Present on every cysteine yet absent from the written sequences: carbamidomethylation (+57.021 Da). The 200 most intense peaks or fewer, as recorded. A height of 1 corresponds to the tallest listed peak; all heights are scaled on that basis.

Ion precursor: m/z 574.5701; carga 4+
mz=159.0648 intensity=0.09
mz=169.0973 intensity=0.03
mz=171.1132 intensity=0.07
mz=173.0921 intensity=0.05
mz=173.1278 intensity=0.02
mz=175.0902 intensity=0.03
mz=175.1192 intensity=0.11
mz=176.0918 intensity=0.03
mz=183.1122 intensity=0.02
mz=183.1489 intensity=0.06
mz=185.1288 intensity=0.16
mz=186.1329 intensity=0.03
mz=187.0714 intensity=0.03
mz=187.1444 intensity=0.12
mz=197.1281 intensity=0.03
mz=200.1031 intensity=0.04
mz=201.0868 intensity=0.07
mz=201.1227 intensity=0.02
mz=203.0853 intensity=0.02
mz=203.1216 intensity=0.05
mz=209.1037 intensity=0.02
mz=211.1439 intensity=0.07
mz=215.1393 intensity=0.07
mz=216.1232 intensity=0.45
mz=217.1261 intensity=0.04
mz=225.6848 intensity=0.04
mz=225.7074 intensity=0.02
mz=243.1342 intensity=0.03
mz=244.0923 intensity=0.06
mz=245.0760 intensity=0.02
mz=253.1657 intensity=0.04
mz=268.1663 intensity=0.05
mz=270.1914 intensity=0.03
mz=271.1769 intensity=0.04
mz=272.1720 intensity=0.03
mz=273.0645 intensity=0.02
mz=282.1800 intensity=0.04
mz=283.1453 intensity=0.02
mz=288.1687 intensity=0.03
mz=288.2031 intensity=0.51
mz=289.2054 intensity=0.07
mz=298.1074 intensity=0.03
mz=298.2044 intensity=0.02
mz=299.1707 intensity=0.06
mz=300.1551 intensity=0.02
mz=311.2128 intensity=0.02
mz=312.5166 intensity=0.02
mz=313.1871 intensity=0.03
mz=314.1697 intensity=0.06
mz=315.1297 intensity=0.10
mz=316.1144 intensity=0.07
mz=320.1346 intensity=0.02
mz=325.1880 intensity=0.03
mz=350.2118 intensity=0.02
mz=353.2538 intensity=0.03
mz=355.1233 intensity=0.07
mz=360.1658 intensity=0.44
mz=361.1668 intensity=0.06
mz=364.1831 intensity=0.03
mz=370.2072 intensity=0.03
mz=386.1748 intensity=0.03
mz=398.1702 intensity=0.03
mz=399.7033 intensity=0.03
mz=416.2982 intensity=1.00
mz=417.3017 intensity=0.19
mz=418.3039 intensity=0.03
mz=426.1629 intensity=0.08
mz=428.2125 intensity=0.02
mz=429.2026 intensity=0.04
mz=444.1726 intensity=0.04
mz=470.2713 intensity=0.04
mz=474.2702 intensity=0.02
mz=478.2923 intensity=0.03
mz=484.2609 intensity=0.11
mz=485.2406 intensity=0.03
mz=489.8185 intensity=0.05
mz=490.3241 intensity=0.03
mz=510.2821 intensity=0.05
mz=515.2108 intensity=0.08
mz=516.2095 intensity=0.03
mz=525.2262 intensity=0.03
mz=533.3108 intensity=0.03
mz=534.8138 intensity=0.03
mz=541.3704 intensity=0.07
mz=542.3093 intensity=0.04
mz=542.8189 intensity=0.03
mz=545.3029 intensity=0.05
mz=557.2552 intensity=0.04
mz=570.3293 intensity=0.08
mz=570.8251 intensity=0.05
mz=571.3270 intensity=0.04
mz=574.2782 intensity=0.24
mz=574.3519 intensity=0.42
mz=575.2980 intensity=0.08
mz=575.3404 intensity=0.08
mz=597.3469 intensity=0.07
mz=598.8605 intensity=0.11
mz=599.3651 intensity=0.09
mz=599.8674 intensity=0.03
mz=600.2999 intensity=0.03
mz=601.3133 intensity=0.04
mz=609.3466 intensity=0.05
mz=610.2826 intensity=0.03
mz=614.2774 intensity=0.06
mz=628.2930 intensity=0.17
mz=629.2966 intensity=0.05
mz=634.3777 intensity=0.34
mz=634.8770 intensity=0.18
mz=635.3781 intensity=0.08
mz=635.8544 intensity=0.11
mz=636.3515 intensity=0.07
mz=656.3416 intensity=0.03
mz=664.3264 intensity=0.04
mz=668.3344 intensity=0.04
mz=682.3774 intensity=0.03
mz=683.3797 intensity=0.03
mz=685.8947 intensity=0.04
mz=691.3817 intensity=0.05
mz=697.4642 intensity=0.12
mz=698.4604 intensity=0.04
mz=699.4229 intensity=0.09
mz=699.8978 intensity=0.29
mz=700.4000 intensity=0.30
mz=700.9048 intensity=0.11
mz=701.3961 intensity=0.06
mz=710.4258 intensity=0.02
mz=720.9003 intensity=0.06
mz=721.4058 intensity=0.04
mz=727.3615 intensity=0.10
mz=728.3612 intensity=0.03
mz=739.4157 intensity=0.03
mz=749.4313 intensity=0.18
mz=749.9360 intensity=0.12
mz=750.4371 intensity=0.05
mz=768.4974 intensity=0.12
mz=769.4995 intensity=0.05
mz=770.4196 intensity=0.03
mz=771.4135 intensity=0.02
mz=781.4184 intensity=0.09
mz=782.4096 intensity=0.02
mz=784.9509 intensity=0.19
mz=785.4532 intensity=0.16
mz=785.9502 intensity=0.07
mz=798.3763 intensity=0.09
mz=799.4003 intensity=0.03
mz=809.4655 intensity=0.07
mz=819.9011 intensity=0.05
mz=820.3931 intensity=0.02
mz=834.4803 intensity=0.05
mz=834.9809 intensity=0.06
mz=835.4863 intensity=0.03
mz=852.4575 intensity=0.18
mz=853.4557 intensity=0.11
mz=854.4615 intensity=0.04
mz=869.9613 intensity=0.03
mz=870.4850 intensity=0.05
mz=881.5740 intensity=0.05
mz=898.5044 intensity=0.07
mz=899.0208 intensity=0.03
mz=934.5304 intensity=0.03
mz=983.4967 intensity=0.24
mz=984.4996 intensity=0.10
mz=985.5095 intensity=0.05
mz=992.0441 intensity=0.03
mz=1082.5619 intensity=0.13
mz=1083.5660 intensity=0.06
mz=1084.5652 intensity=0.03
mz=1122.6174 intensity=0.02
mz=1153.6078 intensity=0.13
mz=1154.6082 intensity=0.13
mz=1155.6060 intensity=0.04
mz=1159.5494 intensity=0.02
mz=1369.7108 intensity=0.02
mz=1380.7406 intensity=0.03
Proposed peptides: {"IAEDAGAVAVMALERVPADIRK": "99%"}
Modified residues: none
Formula: C99H171N29O31S
Calculated monoisotopic mass: 2294.2417 Da
Explained intensity: 38%
Cleavages seen: 14 of 21
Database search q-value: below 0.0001
Organism: Streptomyces peucetius
Precursor neutral mass: 2294.251 Da
Interpreted peaks: [(185.1288, "b2"), (186.1329, "b2 M+1"), (200.1031, "internal AGA"), (244.0923, "internal DAG"), (268.1663, "internal VPA"), (299.1707, "internal AGAV"), (300.1551, "internal ADI"), (314.1697, "b3"), (315.1297, "internal DAGA"), (316.1144, "internal AED"), (350.2118, "y6++"), (416.2982, "y3"), (417.3017, "y3 M+1"), (418.3039, "y3 M+2"), (429.2026, "b4"), (470.2713, "internal ALER"), (533.3108, "y9-H2O++"), (542.3093, "y9++"), (557.2552, "b6"), (598.8605, "y10++"), (599.3651, "y10++ M+1"), (599.8674, "y10++ M+2"), (600.2999, "a7"), (610.2826, "b7-H2O"), (628.2930, "b7"), (629.2966, "b7 M+1"), (634.3777, "y11++"), (634.8770, "y11++ M+1"), (635.3781, "y11++ M+2"), (691.3817, "y12-NH3++"), (699.4229, "y6"), (699.8978, "y12++"), (700.4000, "y12++ M+1"), (700.9048, "y12++ M+2"), (727.3615, "b8"), (728.3612, "b8 M+1"), (749.4313, "y13++"), (749.9360, "y13++ M+1"), (750.4371, "y13++ M+2"), (784.9509, "y14++"), (785.4532, "y14++ M+1"), (785.9502, "y14++ M+2"), (834.4803, "y15++"), (834.9809, "y15++ M+1"), (835.4863, "y15++ M+2"), (898.5044, "y17++")]

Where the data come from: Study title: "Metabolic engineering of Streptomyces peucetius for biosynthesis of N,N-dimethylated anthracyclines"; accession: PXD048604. The sample under study is from Streptomyces peucetius subsp. caesius. Peptides were generated by digestion with trypsin. Acquisition: HCD on Q Exactive HF.